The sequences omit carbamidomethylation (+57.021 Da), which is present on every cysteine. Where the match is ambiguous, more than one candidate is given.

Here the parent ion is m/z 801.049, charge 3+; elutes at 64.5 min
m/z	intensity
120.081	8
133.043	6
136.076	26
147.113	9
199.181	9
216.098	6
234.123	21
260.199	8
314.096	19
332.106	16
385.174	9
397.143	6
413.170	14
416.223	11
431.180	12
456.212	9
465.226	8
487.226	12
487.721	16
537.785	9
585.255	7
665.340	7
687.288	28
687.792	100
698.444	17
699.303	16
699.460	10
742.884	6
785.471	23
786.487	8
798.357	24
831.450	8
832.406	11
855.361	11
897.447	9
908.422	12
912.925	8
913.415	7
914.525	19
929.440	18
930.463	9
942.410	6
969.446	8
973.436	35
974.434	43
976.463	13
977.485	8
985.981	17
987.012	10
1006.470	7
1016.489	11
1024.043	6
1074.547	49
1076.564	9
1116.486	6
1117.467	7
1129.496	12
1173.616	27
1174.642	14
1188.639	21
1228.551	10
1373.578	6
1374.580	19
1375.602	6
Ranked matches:
  EDSVPTGAEENVVCESPVEIIK [fairly high]
Modifications: only the fixed ones
Formula: C101H165N25O40S
Monoisotopic mass: 2400.1366 Da
Matched intensity: 30%
Bond coverage: 9 of 21
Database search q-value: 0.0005
Species: Homo sapiens
Stretches of unproven order: E1-S3, P5-V12, P17-I20
Peak labels: 1074.547: y9, 1173.616: y10, 785.471: y7, 314.096: b3-H2O, 914.525: y8, 985.981: y18++, 698.444: y6, 332.106: b3, 413.170: b4-H2O, 431.180: b4, 1228.551: b12, 456.212: internal-PTGAE, 147.113: y1, 537.785: y9++, 260.199: y2, 977.485: y18-NH3++, 585.255: internal-PTGAEE, 133.043: imm. C(cam)

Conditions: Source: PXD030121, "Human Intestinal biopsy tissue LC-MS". Biological source: Homo sapiens. Experimental condition: material: colon biopsy tissue; clinical group: severe ulcerative colitis; treatment: none (no infliximab history). Digested with trypsin. Instrument = Orbitrap Exploris 480; fragmentation = HCD.